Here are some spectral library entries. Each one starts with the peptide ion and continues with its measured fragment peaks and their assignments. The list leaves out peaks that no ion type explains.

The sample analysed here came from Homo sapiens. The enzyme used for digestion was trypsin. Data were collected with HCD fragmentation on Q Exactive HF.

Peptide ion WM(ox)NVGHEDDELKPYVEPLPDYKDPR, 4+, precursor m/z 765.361
213.087 2 internal PD
233.129 6 internal PY-CO
242.186 2 internal LK
254.161 2 y2-H2O
255.144 2 y2-NH3
261.123 7 internal PY
272.171 100 y2
292.164 1 internal YK
334.122 4 b2
360.192 4 internal PYV
407.190 4 internal DYK
445.721 2 y7²⁺
488.287 1 internal KPYV
489.233 6 internal PYVE
504.243 2 internal PDYK
615.230 2 b10²⁺
619.272 12 internal PDYKD
678.358 3 y5
685.971 2 b17³⁺
699.372 2 internal PYVEPL
793.383 2 y6
794.899 2 y13²⁺
890.436 18 y7
915.413 2 b15²⁺
929.757 3 b23³⁺
971.426 2 b16-NH3²⁺
979.937 5 b16²⁺
1085.000 3 b18²⁺
1228.083 2 y20²⁺
1278.543 3 b11-CH4SO
1325.513 2 b11-NH3
1342.534 8 b11
1470.630 3 b12
How sure: probable, 95%

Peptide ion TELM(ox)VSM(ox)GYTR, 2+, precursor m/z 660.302
175.119 9 y1
203.103 46 a2
219.116 10 internal M(ox)V-CO
231.097 100 b2
247.110 5 internal M(ox)V
259.140 2 y2-NH3
261.127 26 internal LM(ox)
276.166 8 y2
326.170 6 b3-H2O
344.181 29 b3
360.196 5 internal LM(ox)V
439.232 2 y3
456.716 8 y8-CH4SO²⁺
488.715 11 y8²⁺
491.218 21 b4
496.251 17 y4
513.259 19 y9-CH4SO²⁺
526.284 2 b5-CH4SO
545.256 17 y9²⁺
579.287 8 y5-CH4SO
628.300 10 precursor-CH4SO²⁺
643.289 11 y5
666.321 39 y6-CH4SO
730.319 67 y6
765.386 39 y7-CH4SO
829.388 59 y7
912.423 34 y8-CH4SO
976.421 28 y8
1025.507 23 y9-CH4SO
1089.509 15 y9
How sure: secure, 99%